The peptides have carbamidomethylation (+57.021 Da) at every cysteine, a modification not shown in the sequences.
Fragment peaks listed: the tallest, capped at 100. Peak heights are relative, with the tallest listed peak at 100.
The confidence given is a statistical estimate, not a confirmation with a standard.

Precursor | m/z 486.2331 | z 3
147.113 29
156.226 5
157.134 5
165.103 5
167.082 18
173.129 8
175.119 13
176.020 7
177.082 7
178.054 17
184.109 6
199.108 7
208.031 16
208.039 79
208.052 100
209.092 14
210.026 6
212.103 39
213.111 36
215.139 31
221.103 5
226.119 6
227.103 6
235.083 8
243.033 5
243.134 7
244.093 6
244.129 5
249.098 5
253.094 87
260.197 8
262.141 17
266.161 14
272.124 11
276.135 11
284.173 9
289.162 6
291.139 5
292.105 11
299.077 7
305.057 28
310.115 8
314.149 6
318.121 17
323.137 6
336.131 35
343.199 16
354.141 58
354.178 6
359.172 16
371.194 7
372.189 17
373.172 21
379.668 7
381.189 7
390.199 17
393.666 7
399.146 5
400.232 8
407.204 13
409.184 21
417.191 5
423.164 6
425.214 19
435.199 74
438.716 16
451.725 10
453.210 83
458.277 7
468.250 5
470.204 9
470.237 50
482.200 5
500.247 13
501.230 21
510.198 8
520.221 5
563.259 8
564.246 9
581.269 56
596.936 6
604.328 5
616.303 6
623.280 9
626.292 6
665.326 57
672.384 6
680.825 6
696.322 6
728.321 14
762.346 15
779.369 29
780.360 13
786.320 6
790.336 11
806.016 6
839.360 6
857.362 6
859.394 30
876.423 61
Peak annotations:
| m/z | ion |
|---|---|
| 253.094 | b2+ |
| 453.210 | b4+ |
| 435.199 | b4-H2O+ |
| 876.423 | y7+ |
| 354.141 | b3+ |
| 665.326 | y5+ |
| 581.269 | b5+ |
| 212.103 | int(PN) |
| 336.131 | b3-H2O+ |
| 859.394 | y7-NH3+ |
| 779.369 | y6+ |
| 147.113 | y1+ |
| 373.172 | y3-NH3+ |
| 501.230 | y4-NH3+ |
| 425.214 | a4+ |
| 262.141 | y2+ |
| 390.199 | y3+ |
| 372.189 | y3-H2O+ |
| 359.172 | int(PNF) |
| 438.716 | y7++ |
| 762.346 | y6-NH3+ |
| 500.247 | y4-H2O+ |
| 276.135 | int(FQ) |
| 564.246 | b5-NH3+ |
| 235.083 | b2-H2O+ |
| 563.259 | b5-H2O+ |
| 184.109 | int(PN-CO) |
| 226.119 | int(QP) |
| 244.093 | int(QD) |
| 291.139 | b5++ |
| 244.129 | y2-H2O+ |
Ranked matches:
1. HDTVQPNFQQDK (very high, 99%)
Modifications: none; Chemical formula: C62H93N19O22; Calculated monoisotopic mass: 1455.6743 Da; Mass error: +2.2 ppm; Bond coverage: 9 of 11; Protein: Prostaglandin-H2 D-isomerase (Ptgds, O09114); Organism: Mus musculus; Termini: one end was not made by the enzyme; Order taken from the database: H1-D2, F8-Q9

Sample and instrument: Source species: Mus musculus. The study tests how amyloid pathology in the 5xFAD Alzheimer's disease mouse model changes the cerebrospinal fluid proteome, using an improved CSF collection method. CSF from 7-month-old 5xFAD mice and wild-type littermates (n = 5 each) was analysed by label-free LC-MS/MS with both data-dependent and data-independent acquisition. Proteolytic enzyme: trypsin. Instrument: Q Exactive HF, HCD.